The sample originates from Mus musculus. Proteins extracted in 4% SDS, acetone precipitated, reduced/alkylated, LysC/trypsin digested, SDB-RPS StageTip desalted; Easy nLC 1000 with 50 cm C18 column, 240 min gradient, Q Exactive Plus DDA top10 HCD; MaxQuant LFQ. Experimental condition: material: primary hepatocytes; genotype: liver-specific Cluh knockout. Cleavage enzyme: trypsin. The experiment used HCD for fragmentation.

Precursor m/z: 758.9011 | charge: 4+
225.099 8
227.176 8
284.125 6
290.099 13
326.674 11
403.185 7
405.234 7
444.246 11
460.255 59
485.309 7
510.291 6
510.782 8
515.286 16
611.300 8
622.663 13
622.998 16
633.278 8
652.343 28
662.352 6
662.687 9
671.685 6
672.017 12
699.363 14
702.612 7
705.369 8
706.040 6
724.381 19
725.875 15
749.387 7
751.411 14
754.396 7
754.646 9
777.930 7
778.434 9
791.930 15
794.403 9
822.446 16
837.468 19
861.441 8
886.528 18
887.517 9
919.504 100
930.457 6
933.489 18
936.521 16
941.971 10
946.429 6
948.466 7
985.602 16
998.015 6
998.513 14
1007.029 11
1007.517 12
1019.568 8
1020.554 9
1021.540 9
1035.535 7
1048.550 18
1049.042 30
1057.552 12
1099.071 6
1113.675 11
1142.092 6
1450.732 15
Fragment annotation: 225.099 internal SH, 227.176 b2, 284.125 internal PAD, 326.674 y6 2+, 444.246 y4, 460.255 y9 2+, 510.291 b9-H2O 2+, 510.782 y10 2+, 515.286 y5, 611.300 b5, 622.663 b17 3+, 622.998 b17 3+ M+1, 652.343 y6, 671.685 b18 3+, 672.017 b18 3+ M+1, 705.369 b19 3+, 724.381 b6, 725.875 y14 2+, 751.411 y7, 754.396 precursor-H2O 4+, 754.646 precursor-NH3 4+, 791.930 b14 2+, 794.403 y15 2+, 822.446 y8, 837.468 b7, 861.441 y24 3+, 919.504 y9, 933.489 b17 2+, 936.521 b8, 941.971 y18 2+, 998.015 b18-H2O 2+, 998.513 y19 2+, 1007.029 b18 2+, 1019.568 b9-H2O, 1020.554 y10, 1048.550 b19-H2O 2+, 1049.042 y20 2+, 1057.552 b19 2+, 1450.732 y14
Best candidate: LLSHC[Carbamidomethyl]LLVTLASHHPADFTPAVHASLD[Dehydrated]K (65%); else LLSHC[Carbamidomethyl]LLVTLASHHPADFTPAVHAS[Dehydrated]LDK (25%)
The fragments leave the site open.